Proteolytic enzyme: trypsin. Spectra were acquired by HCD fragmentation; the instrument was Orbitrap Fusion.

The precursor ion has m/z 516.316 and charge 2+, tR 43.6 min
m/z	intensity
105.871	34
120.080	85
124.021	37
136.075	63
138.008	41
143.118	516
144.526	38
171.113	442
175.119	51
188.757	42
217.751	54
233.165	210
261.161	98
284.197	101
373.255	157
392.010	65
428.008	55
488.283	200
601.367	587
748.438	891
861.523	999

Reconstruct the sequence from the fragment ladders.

With a charge of 2+, the precursor at m/z 516.316 amounts to 1030.617 Da as a neutral molecule.

From the C-terminus, the y series, with water plus one proton (19.018) as its origin:
y1 175.119: +156.101 = R
y3 373.255: +198.136 = tentatively V + V
y4 488.283: +115.028 = D
y5 601.367: +113.084 = L/I
y6 748.438: +147.071 = F
y7 861.523: +113.085 = L/I
Between the last y ion and the whole peptide (MH+): 170.10 = tentatively A + V, or G + L/I, order unknown

Beginning at a proton (1.007), read the b ions from the N-terminus:
b2 171.113: +170.106 = tentatively A + V, or G + L/I, order unknown
b3 284.197: +113.084 = L/I

What the steps support is [170.106 Da]LFLD[198.136 Da]R; they leave the rest open. Leu and Ile weigh the same, so both are written L.

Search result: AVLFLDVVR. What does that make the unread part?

170.106 = AV (calculated 170.106)
198.136 = VV (calculated 198.137)
Calculated mass 1030.618 Da; observed 1030.617 Da.

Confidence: almost certain
Annotation: 175.12 (y1); 373.26 (y3); 488.28 (y4); 601.37 (y5); 748.44 (y6); 861.52 (y7); 171.11 (b2); 284.20 (b3); 143.12 (a2); 233.17 (LF-CO internal); 261.16 (LF internal); 120.08 (imm. F)